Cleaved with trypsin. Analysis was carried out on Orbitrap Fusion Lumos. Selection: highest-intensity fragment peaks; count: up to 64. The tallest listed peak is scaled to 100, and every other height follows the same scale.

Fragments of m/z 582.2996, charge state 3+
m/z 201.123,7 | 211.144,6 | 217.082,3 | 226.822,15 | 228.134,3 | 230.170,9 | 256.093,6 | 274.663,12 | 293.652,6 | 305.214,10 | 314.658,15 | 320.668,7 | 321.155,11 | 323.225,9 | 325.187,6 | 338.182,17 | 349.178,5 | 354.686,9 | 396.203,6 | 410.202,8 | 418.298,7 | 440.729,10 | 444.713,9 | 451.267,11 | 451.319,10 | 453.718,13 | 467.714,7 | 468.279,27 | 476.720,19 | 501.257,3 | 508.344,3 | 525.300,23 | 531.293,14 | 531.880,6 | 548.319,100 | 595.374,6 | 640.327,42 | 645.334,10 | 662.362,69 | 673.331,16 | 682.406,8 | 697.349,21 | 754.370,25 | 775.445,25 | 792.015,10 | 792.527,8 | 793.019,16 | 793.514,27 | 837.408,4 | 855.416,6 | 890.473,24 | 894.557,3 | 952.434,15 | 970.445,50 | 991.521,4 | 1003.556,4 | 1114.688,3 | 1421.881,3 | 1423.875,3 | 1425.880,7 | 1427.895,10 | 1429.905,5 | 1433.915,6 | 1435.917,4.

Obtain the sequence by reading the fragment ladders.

Precursor record: m/z 582.2996 | charge 3+ | neutral mass 1743.877 Da.

Beginning at water plus a proton (19.018), read the y ions from the C-terminus:
y2 338.182: +319.164 = perhaps R + Y (order unknown)
y3 451.267: +113.085 = L/I
y4 548.319: +97.052 = P
y5 662.362: +114.043 = N
y6 775.445: +113.083 = L/I
y7 890.473: +115.028 = D
y8 991.521: +101.048 = T
Last y -> MH+ (whole peptide): 753.36 = an open gap

b series from the N-terminal end, starting value H+ (1.007):
b1 468.279: +467.272 = Y with the terminal +304.21
b2 525.300: +57.021 = G
b3 640.327: +115.027 = D
b4 697.349: +57.022 = G
b5 754.370: +57.021 = G
b6 855.416: +101.046 = T
b7 970.445: +115.029 = D

Combined: [+304.2071]-YGDGGTDLNPL<319.164>. These steps give only the mass of each gap. I and L are not distinguished.

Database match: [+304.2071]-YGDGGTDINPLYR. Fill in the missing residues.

- YR: calculated 319.164, observed 319.164
The peptide's calculated mass is 1743.875 Da.

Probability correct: 0.99
Peaks accounted for: 211.14 = internal-PL, 217.08 = internal-TD, 228.13 = internal-IN, 274.66 = y4++, 305.21 = cleaved tag, 321.16 = y2-NH3, 325.19 = internal-INP, 338.18 = y2, 451.27 = y3, 468.28 = b1, 525.30 = b2, 531.29 = y4-NH3, 548.32 = y4, 640.33 = b3, 645.33 = y5-NH3, 662.36 = y5, 697.35 = b4, 754.37 = b5, 775.45 = y6, 837.41 = b6-H2O, 855.42 = b6, 890.47 = y7, 952.43 = b7-H2O, 970.45 = b7, 991.52 = y8